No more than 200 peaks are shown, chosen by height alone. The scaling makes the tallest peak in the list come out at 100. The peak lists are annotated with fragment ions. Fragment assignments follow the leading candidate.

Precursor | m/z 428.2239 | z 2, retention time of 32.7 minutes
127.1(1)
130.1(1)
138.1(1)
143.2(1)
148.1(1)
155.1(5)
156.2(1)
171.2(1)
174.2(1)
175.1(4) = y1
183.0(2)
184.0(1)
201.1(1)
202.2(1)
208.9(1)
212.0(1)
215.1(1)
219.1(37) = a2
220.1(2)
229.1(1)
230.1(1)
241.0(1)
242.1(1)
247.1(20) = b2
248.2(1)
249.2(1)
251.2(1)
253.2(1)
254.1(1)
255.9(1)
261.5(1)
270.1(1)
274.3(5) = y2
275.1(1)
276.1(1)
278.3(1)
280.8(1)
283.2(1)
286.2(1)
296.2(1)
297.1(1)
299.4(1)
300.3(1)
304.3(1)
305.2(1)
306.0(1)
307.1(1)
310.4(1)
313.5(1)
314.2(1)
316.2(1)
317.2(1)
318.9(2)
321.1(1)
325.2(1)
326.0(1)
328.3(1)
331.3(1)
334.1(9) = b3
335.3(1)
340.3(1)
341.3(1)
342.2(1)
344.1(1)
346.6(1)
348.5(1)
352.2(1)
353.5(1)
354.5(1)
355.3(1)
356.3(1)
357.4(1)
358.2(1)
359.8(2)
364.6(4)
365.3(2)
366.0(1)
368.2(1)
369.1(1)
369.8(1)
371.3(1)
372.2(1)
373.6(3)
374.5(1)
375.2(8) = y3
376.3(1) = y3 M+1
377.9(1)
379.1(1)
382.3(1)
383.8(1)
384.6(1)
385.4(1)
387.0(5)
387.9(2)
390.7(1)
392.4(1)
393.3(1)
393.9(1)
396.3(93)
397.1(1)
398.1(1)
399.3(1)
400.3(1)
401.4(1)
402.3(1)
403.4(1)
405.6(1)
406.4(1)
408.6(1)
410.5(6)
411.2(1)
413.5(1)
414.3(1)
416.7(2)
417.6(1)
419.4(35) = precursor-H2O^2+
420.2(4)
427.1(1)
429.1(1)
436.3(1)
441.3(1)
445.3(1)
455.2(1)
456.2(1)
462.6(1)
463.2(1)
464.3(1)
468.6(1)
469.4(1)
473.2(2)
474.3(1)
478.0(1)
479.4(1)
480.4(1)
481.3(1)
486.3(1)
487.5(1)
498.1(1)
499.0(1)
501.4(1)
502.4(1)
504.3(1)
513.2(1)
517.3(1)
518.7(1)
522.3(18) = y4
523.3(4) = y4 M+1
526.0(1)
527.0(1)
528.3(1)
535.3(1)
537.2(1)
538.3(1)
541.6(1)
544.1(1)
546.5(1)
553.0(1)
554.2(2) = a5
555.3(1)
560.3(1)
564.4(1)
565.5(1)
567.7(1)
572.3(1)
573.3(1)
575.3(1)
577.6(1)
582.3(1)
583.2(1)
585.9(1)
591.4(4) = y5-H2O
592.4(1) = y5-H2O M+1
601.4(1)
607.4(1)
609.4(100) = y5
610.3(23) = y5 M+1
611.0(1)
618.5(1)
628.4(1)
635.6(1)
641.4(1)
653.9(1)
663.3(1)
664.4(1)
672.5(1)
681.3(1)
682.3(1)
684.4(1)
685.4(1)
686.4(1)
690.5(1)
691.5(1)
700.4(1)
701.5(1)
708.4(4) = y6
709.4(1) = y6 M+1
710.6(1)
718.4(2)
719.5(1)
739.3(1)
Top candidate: M[Oxidation]VSFTVR
Certainty: confident, 99%
Modified residues: oxidation on M1
Chemical formula: C37H62N10O11S
Intensity explained: 58%
Cleavages seen: 6 of 6
Stretches of unproven order: none

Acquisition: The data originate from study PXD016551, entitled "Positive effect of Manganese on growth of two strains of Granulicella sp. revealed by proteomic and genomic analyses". This one is from Granulicella sp. The study tests how manganese, the trace element that best enhanced growth, changes the cytosolic proteome of two Acidobacteria strains (Granulicella sp. 5B5 and WH15) isolated from decaying wood. Cultures grown in PSYL5 medium with MnCl2 or without trace elements were harvested at day 4 in triplicate, and protein lanes were cut into gel slices for LC-MS/MS. Protease: trypsin. The instrument was LTQ Orbitrap Velos, and the fragmentation method was CID. Fragment masses are of low resolution, good to about 0.5 m/z.